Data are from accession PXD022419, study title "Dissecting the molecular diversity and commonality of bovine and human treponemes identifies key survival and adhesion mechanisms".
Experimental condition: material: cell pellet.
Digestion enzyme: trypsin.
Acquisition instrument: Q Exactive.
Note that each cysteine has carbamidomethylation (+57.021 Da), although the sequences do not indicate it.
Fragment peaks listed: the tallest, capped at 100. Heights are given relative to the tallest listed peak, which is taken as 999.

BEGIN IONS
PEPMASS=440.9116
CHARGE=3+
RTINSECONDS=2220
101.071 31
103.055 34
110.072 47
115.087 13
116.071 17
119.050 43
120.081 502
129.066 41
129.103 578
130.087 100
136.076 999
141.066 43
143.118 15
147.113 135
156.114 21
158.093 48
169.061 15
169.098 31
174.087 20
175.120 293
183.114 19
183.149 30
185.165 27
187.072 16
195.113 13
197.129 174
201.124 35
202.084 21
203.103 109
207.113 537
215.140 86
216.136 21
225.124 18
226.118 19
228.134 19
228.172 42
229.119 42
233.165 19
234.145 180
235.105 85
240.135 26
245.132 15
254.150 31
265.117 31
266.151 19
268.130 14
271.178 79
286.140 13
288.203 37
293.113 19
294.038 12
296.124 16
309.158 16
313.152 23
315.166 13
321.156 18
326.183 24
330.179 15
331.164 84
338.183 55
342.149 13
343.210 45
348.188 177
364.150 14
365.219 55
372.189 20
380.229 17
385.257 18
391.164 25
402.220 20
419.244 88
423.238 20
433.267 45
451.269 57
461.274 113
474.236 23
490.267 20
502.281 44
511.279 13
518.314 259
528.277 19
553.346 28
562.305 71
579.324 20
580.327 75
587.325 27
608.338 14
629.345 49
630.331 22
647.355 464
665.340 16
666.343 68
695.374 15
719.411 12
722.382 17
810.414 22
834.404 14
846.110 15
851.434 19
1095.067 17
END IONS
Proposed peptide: ELVKENFLNSK
How sure: 99%
Could also be: none close
PTMs: none
Chemical formula: C59H97N15O19
Matched intensity: 31%
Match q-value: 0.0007
Order not shown by the fragments: E1-V3
Assigned peaks:
m/z 120.081: immonium F
m/z 129.103: y1-H2O
m/z 130.087: y1-NH3
m/z 147.113: y1
m/z 215.140: a2
m/z 216.136: y2-H2O
m/z 225.124: b2-H2O
m/z 234.145: y2
m/z 315.166: internal LNS
m/z 330.179: y3-H2O
m/z 331.164: y3-NH3
m/z 348.188: y3
m/z 372.189: internal KEN
m/z 391.164: internal ENF
m/z 461.274: y4
m/z 490.267: y8(2+)
m/z 587.325: y10-H2O(2+)
m/z 608.338: y5
m/z 695.374: b6-H2O
m/z 722.382: y6
m/z 834.404: y7-NH3
m/z 851.434: y7
Probably co-isolated: AYEVMIR, charge 2, m/z 441.23; its peaks: y1 175.120, y2 288.203, b3 364.150, y3 419.244, y4 518.314, y5 647.355, y6 810.414